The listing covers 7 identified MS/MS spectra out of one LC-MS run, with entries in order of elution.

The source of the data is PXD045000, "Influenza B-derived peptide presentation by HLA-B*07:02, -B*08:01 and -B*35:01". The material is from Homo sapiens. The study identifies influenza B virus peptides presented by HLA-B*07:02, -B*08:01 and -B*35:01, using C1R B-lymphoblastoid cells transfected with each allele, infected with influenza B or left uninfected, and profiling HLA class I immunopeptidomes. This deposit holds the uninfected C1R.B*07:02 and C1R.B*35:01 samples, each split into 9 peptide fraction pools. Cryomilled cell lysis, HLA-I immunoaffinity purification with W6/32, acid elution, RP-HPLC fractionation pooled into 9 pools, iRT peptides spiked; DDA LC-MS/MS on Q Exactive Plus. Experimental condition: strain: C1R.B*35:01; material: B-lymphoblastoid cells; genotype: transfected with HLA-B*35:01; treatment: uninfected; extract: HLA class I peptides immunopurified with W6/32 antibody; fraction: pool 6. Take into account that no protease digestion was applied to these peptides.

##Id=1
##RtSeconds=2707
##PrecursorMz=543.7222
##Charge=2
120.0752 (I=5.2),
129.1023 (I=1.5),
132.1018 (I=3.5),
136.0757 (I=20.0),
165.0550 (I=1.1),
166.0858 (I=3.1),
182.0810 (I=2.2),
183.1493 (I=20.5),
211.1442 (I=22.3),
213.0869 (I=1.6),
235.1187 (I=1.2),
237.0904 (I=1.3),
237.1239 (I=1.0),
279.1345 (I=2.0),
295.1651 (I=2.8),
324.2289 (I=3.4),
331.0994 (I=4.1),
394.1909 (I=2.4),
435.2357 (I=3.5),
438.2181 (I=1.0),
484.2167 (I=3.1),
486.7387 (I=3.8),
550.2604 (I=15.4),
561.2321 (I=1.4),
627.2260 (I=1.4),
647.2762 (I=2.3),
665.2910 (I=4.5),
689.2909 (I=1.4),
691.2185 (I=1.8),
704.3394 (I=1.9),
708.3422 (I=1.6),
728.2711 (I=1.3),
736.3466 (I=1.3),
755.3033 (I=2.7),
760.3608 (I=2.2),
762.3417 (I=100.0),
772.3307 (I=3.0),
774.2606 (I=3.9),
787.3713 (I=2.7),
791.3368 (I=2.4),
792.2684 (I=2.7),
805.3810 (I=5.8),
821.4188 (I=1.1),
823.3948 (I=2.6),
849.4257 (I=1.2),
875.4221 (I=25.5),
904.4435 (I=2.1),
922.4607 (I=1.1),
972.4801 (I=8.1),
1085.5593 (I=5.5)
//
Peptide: M(+15.99)PEDSDTYL, probable
Assigned peaks:
- immonium Y, 136.0757
- b_7-18, 774.2606
- y_1, 132.1018
- y_2, 295.1651
- b_7, 792.2684
- b_6, 691.2185
- b_6-64, 627.2260
- b_7-64, 728.2711

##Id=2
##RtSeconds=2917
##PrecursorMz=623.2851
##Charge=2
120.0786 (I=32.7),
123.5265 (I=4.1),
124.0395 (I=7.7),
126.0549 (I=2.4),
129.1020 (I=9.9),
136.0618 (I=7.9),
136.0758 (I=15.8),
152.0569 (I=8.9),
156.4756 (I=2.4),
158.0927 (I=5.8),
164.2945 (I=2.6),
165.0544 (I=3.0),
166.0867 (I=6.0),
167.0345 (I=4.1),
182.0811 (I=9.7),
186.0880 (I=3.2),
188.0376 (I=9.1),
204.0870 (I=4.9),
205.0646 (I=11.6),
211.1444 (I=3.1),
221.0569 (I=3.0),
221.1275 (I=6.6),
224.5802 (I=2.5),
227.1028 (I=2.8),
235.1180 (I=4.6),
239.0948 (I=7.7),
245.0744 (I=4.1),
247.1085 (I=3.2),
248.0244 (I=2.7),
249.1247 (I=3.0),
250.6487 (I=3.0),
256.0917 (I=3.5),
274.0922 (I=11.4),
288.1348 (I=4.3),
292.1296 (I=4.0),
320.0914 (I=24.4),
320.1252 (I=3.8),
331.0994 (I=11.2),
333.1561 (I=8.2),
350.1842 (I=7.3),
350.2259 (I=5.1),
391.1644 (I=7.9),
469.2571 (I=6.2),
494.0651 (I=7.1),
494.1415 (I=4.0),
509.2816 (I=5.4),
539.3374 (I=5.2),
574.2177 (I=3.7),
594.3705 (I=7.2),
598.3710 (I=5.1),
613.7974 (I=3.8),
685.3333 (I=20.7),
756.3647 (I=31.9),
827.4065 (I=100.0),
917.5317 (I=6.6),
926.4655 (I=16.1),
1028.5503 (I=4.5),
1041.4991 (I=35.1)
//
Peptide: GM(+15.99)DVAASEFFR, confident
Assigned peaks:
- y_7, 827.4065
- y_9, 1041.4991
- immonium F, 120.0786
- y_6, 756.3647
- b_3, 320.0914
- y_5, 685.3333
- y_8, 926.4655
- b_2, 205.0646
- y_3, 469.2571
- y_1-17, 158.0927
- b_3-64, 256.0917

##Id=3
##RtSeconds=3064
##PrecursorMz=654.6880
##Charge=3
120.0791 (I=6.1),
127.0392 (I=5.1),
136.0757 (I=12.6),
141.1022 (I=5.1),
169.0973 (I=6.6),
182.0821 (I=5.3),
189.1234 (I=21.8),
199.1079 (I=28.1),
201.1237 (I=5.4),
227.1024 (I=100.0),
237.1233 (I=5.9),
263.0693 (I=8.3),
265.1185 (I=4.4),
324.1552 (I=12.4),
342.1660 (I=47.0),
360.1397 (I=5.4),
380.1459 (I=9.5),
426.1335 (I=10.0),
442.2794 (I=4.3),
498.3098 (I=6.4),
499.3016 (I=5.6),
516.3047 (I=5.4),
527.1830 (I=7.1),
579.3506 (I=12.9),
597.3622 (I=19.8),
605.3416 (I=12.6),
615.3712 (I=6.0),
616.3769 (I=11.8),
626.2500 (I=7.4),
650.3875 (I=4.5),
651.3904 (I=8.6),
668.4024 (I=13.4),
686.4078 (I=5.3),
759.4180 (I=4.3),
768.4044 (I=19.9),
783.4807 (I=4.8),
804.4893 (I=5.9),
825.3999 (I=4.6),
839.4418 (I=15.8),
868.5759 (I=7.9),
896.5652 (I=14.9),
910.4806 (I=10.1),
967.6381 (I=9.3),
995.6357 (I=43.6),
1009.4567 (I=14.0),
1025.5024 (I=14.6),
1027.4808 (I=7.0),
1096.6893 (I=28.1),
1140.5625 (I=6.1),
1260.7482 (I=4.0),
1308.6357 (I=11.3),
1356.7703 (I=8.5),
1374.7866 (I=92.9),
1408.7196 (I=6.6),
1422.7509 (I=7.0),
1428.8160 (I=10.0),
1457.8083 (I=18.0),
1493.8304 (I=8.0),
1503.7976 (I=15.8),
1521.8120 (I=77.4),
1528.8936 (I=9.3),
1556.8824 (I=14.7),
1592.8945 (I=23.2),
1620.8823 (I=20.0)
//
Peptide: LRKGINTLVTYDM(+15.99)VPEP, probable
Assigned peaks:
- y_2-18, 227.1024
- b_12, 1374.7866
- b_13, 1521.8120
- y_3, 342.1660
- b_9, 995.6357
- b_10, 1096.6893
- a_14, 1592.8945
- b_14, 1620.8823
- b_13-64, 1457.8083
- b_13-18, 1503.7976
- b_8, 896.5652
- b_14-64, 1556.8824
- immonium Y, 136.0757
- y_3-18, 324.1552
- YDM(+15.99) internal, 426.1335
- TYD internal, 380.1459
- a_9, 967.6381
- b_12-18, 1356.7703
- DM(+15.99) internal, 263.0693
- a_8, 868.5759
- TYDM(+15.99) internal, 527.1830
- TY-28 internal, 237.1233
- VT internal, 201.1237
- b_7, 783.4807
- TY internal, 265.1185

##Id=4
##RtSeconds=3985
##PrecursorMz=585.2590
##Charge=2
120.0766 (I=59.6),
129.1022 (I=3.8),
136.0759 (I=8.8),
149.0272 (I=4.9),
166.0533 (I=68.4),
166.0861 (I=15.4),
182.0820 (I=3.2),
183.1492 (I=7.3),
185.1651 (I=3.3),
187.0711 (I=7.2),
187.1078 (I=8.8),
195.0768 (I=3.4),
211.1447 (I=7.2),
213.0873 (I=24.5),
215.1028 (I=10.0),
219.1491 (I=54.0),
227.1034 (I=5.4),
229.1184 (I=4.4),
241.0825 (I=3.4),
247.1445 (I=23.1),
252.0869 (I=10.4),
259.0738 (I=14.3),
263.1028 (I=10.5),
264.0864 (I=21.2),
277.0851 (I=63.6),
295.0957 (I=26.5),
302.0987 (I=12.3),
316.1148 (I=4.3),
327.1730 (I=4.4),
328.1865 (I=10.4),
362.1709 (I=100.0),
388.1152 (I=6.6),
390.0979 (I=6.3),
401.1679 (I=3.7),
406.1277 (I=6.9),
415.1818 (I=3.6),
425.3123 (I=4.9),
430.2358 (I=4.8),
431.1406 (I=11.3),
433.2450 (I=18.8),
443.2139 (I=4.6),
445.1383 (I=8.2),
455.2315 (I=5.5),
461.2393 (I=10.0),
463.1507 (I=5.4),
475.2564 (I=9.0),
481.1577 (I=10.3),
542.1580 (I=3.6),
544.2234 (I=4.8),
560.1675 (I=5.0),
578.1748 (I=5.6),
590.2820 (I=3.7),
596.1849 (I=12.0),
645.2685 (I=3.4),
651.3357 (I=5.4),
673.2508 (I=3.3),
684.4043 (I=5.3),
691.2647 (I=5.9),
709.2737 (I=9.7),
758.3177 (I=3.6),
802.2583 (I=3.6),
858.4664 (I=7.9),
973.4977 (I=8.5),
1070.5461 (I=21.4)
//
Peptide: VFDVLDGEEM(+15.99), confident
Assigned peaks:
- b_3, 362.1709
- y_1, 166.0533
- y_2-18, 277.0851
- a_2, 219.1491
- y_2, 295.0957
- b_2, 247.1445
- a_4, 433.2450
- DGE internal, 302.0987
- y_5, 596.1849
- DGEE internal, 431.1406
- FD internal, 263.1028
- DVL internal, 328.1865
- y_4, 481.1577
- DV internal, 215.1028
- b_4, 461.2393
- y_6, 709.2737
- FDVL internal, 475.2564
- DV-28 internal, 187.1078
- GE internal, 187.0711
- y_3-18, 406.1277
- y_6-18, 691.2647
- y_5-18, 578.1748
- y_4-18, 463.1507
- DVLD internal, 443.2139
- LD internal, 229.1184
- GEE internal, 316.1148
- LDGE internal, 415.1818
- y_6-64, 645.2685

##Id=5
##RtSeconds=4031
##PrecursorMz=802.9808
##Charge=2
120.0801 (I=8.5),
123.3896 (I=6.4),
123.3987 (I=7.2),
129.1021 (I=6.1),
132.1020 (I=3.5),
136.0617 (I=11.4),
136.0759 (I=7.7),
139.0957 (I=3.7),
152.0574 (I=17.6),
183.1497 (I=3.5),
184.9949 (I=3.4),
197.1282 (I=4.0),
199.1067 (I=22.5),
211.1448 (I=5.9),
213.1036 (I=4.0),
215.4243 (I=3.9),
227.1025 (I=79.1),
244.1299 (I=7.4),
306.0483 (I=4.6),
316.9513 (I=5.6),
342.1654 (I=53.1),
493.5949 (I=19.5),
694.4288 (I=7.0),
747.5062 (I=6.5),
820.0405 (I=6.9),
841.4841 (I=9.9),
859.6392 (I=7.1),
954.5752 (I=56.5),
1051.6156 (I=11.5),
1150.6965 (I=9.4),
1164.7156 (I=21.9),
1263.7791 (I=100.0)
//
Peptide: VPLKGQAFLPLVPEP, confident
Assigned peaks:
- b_12, 1263.7791
- y_2-18, 227.1025
- b_9, 954.5752
- y_3, 342.1654
- b_11, 1164.7156
- b_10, 1051.6156
- b_8, 841.4841
- immonium F, 120.0801
- b_7, 694.4288
- PL internal, 211.1448
- b_2, 197.1282
- PL-28 internal, 183.1497

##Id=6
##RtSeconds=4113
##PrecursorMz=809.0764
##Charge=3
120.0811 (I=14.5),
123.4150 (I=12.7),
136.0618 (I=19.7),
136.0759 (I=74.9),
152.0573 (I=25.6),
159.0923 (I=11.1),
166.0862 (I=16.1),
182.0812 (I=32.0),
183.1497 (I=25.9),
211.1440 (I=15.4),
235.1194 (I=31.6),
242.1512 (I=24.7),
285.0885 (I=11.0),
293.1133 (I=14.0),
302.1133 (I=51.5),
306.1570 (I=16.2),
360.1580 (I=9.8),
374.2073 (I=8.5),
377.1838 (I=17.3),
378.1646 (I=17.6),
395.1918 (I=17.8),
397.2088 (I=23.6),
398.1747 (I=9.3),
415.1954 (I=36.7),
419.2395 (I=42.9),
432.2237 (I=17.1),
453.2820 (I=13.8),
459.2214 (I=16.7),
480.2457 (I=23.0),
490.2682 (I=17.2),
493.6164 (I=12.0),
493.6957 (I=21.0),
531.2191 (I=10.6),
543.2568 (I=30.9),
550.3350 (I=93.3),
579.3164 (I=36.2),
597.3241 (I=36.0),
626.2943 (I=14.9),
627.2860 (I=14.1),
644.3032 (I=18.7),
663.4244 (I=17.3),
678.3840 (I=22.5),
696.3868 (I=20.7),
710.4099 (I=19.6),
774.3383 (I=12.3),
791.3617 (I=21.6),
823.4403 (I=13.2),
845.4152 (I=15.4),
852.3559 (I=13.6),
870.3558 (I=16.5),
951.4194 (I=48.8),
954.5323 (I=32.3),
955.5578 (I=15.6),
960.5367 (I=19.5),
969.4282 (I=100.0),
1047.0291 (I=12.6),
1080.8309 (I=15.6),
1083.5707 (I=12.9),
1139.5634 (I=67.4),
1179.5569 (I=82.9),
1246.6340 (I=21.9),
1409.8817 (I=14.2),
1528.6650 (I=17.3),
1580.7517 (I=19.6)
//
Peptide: DSGDGVTHTVPIYEGYALPHAIL, probable
Assigned peaks:
- b_10, 969.4282
- y_5, 550.3350
- b_12, 1179.5569
- immonium Y, 136.0759
- b_10-18, 951.4194
- ALPH internal, 419.2395
- y_9, 954.5323
- y_11, 1246.6340
- y_6, 663.4244
- b_15, 1528.6650
- b_9, 870.3558
- PHA internal, 306.1570
- y_4, 453.2820
- b_9-18, 852.3559
- y_10, 1083.5707
- PIY internal, 374.2073

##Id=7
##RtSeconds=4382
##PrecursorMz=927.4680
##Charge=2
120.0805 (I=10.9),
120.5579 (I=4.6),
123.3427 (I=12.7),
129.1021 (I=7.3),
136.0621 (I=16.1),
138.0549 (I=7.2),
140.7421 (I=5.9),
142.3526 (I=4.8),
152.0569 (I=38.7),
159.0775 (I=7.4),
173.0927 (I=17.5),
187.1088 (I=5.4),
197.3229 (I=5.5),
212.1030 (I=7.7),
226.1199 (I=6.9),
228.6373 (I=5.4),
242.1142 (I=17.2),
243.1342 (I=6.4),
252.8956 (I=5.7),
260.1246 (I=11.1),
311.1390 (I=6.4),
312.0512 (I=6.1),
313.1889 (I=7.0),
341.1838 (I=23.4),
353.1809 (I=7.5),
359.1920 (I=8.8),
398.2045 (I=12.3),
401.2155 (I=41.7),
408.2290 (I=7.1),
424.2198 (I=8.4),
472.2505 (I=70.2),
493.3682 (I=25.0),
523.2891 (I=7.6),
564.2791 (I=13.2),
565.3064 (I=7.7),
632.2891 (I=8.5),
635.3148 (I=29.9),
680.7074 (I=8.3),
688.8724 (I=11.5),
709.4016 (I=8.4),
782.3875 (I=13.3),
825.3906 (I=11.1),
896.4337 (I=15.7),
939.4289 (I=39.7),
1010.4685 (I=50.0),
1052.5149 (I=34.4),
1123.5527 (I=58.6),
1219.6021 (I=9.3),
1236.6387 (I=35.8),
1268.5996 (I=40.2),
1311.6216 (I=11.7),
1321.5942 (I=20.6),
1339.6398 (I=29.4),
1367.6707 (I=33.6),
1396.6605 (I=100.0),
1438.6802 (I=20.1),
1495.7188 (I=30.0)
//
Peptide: GTASVVCLLNNFYPREA, confident
Assigned peaks:
- y_4, 472.2505
- y_9, 1123.5527
- y_8, 1010.4685
- y_10, 1236.6387
- y_5, 635.3148
- y_11, 1339.6398
- TAS-18 internal, 242.1142
- y_7, 896.4337
- y_6, 782.3875
- b_5-18, 398.2045
- TAS internal, 260.1246
- immonium F, 120.0805
- b_12, 1219.6021
- TASV internal, 359.1920
- b_3-18, 212.1030
- b_2, 159.0775